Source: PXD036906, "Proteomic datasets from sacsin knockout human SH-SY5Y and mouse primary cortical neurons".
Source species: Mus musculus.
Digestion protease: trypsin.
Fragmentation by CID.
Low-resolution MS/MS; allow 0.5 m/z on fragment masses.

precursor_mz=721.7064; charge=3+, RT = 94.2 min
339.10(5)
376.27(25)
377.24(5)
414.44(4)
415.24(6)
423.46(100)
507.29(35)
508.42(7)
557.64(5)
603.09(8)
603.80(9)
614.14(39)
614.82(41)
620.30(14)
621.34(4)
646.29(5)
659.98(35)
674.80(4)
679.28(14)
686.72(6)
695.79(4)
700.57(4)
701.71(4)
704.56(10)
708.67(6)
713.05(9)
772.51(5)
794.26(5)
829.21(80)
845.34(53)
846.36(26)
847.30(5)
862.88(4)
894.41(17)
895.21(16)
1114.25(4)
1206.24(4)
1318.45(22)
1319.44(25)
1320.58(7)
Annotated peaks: 376.27: y1, 377.24: y1 isotope, 423.46: y5++, 507.29: y2, 508.42: y2 isotope, 620.30: y3, 621.34: y3 isotope, 659.98: b9++, 772.51: b11++, 829.21: b5 or b12++, 845.34: y5, 846.36: y5 isotope, 894.41: b13++, 1318.45: b9
Interpretation: [TMT6plex]-SMFAYTDC[Carbamidomethyl]IPQLMK[TMT6plex] (confidence 90%)
Mods: a TMT 6/10/11-plex tag on the N-terminus, carbamidomethylation on C8 and a TMT 6/10/11-plex tag on K14
Cleavages seen: 4 of 13
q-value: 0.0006
Taxon: Mus musculus
Observed mass: 2162.097 Da